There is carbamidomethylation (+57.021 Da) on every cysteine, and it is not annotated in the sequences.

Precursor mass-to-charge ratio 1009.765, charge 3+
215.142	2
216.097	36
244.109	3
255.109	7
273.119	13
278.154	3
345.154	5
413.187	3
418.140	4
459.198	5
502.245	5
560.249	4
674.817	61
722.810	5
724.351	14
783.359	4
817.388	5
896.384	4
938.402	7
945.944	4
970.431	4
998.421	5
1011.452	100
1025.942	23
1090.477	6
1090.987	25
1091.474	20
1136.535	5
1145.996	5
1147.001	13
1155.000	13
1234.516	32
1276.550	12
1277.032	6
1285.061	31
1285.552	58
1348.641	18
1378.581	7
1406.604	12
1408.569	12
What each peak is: y2 +MK at 278.154, y4 +SH at 502.245, y9 at 1136.535, y11 +PD at 1348.641, y11²⁺ at 674.817, y12²⁺ +V at 724.351, y13²⁺ +W at 817.388, y15²⁺ +QE at 945.944, y16²⁺ +C at 1025.942, y17²⁺ +E at 1090.477, y19²⁺ +CQ at 1234.516, y20²⁺ +T at 1285.061, y22²⁺ +GW at 1406.604, b2 +NT at 216.097, b3 +G at 273.119, b4 +W at 459.198, b5 +T at 560.249, y18-NH3²⁺ at 1145.996, y20-NH3²⁺ at 1276.550, b3-H2O at 255.109, int(GW) at 244.109, int(TGW) at 345.154, int(CQE) at 418.140, y20²⁺ M+1 at 1285.552
What it could be:
1. NTGWTCQECQEWVPDRESYVSHMK 99%
Mods: only the fixed ones
Matched intensity: 62%
Cleavages seen: 13 of 23
Protein: Zinc finger protein 592 (ZNF592, Q92610)
Species: Homo sapiens
Measured neutral mass: 3026.273 Da
Residues the ladder does not order: N1-T2, C6-Q7, Q10-E11, P14-D15, R16-V20, S21-H22, M23-K24

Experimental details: The sample originates from Homo sapiens. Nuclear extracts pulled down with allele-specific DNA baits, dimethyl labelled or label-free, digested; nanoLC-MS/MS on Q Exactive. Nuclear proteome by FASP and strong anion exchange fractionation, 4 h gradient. Sample conditions: strain: LoVo. Proteolysis: trypsin. Precursor fragmentation: HCD.